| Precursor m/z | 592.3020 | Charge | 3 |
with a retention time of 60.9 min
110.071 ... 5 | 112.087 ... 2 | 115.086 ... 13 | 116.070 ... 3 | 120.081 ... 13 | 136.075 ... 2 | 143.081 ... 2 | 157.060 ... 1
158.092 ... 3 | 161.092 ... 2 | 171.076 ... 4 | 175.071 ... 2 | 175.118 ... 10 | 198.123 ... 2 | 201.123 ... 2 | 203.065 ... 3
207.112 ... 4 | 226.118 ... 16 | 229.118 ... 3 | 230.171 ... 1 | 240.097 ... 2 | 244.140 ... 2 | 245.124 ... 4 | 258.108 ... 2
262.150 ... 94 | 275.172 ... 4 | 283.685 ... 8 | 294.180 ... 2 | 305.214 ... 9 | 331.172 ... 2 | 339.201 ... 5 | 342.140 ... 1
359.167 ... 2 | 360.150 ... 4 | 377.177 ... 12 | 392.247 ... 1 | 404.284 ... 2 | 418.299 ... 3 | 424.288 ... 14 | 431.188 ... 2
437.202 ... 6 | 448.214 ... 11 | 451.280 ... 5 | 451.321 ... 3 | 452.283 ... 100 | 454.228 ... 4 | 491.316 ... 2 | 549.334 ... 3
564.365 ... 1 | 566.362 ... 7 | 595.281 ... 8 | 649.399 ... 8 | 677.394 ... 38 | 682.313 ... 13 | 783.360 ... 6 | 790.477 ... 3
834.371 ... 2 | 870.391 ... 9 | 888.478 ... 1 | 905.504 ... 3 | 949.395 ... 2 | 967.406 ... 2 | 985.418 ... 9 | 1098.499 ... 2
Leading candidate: (+304.21)-FPQLDSTSFAN(+0.98)SR
Probability: 0.99
Other contenders: none
Chemical formula: C72[13C]7H120N18[15N]2O26 | Theoretical neutral mass: 1773.8858 Da | Error: -0.9 ppm | Intensity explained: 82% | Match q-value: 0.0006 | Species: Homo sapiens | Precursor neutral mass: 1773.884 Da
Peak identities:
112.087: Imm-R-NH3
120.081: Imm-F
158.092: y1-NH3
175.071: int. DS-CO
175.118: y1
198.123: int. PQ-CO
201.123: int. LD-CO
203.065: int. DS
226.118: int. PQ
229.118: int. LD
244.140: y2-H2O
245.124: y2-NH3
262.150: y2
305.214: whole tag
339.201: int. PQL
359.167: y3-H2O
360.150: y3-NH3
377.177: y3
424.288: a1
431.188: y4-NH3
448.214: y4
452.283: b1
454.228: int. PQLD
549.334: b2
595.281: y5
649.399: a3
677.394: b3
682.313: y6
783.360: y7
790.477: b4
870.391: y8
888.478: b5-NH3
905.504: b5
967.406: y9-H2O
985.418: y9
1098.499: y10

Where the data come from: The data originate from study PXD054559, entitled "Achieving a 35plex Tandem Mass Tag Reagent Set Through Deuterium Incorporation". In terms of species, the sample is from Homo sapiens. Experimental condition: material: cells. Proteins were proteolysed with trypsin. Frag. method: HCD.